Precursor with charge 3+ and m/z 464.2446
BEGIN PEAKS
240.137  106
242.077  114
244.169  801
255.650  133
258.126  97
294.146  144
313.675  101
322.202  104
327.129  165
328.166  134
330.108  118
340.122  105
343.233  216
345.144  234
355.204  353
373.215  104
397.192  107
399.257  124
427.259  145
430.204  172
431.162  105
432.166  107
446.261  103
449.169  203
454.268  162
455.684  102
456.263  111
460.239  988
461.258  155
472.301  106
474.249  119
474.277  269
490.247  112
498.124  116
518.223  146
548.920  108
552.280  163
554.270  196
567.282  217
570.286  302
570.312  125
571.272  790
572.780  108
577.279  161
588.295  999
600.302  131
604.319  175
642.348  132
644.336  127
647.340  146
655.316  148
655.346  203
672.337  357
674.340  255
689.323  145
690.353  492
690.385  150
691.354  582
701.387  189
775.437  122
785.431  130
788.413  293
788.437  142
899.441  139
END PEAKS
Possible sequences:
  KITMESLQSEPK | secure
PTMs: none | Elemental formula: C59H103N15O21S | Theoretical neutral mass: 1389.7174 Da | Explained intensity: 52% | Backbone bonds with an ion: 8 of 11 | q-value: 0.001 | Measured neutral mass: 1389.712 Da
Matched peaks:
244.169 → y2
373.215 → y3
460.239 → y4
588.295 → y5
701.387 → y6
788.413 → y7
343.233 → b3
474.277 → b4
690.353 → b6
355.204 → y3-H2O
570.286 → y5-H2O
571.272 → y5-NH3
899.441 → y8-H2O
456.263 → b4-H2O
672.337 → b6-H2O
785.431 → b7-H2O
327.129 → QSE-H2O internal
345.144 → QSE internal
449.169 → TMES internal

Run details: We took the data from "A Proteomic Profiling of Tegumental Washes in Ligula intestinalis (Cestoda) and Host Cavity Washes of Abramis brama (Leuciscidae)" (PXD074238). Washes in PBS with protease inhibitors; SDS lysis, TCEP reduction, chloroacetamide alkylation, S-Trap trypsin digestion; nano-LC on Aurora C18 column, 70-min gradient; timsTOF Pro positive-mode DDA-PASEF. Experimental condition: extract: PBS wash with protease inhibitors. Protein cleavage by trypsin. Spectra were acquired on timsTOF Pro.